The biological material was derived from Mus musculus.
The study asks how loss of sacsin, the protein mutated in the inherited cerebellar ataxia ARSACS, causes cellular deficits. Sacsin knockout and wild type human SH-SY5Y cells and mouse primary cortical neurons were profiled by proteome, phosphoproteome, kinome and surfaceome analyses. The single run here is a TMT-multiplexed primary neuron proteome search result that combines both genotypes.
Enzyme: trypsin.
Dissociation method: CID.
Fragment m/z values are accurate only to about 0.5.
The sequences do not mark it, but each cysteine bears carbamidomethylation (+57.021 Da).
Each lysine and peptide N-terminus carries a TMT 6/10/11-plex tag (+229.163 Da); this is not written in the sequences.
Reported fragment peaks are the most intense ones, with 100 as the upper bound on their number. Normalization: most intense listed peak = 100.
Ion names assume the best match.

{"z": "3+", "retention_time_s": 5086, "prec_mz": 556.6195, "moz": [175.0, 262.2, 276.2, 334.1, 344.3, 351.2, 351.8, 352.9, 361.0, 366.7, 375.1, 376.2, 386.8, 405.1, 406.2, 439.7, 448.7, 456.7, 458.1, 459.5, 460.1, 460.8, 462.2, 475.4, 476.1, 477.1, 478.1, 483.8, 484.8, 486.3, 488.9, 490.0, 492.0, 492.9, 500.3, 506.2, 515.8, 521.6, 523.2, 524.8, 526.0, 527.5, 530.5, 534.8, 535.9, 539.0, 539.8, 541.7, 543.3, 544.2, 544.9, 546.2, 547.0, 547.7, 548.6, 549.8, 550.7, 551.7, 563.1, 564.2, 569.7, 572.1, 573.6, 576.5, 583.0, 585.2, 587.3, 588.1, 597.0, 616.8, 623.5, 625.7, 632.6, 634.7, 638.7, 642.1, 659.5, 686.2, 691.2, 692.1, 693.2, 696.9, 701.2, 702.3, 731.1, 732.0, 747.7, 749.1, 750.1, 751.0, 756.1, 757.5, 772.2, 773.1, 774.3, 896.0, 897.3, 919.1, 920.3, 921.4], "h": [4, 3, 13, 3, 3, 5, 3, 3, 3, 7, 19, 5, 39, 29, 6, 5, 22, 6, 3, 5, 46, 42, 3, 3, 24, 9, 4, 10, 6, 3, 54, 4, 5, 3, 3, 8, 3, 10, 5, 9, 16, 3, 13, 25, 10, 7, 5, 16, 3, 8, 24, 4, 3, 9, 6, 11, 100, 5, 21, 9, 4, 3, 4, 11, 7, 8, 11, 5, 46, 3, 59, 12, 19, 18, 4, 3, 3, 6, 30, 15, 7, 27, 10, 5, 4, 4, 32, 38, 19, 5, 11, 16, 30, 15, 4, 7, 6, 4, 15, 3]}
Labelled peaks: 175.0 y1, 276.2 y2, 405.1 y3, 476.1 y4, 563.1 y5, 749.1 y7, 375.1 y7²⁺, 448.7 y8²⁺, 572.1 b4, 701.2 b5, 772.2 b6, 460.1 b7²⁺, 488.9 b8²⁺, 597.0 b10²⁺, 696.9 b12²⁺, 747.7 b13²⁺, 623.5 b11-H2O²⁺, 544.2 b9-H2O²⁺ or a4, 550.7 parent-H2O³⁺, 406.2 y3+i, 477.1 y4+i, 564.2 y5+i, 702.3 b5+i, 750.1 y7+i, 773.1 b6+i
Rank 1: ASALEAFGESAETR (99%)
Calculated monoisotopic mass: 1666.8365 Da
Share of listed intensity explained: 51%
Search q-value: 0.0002
From protein: Tubulin-specific chaperone D (Tbcd, Q8BYA0)
Location: 24-37
Order not fixed by the main ion series: A1-L4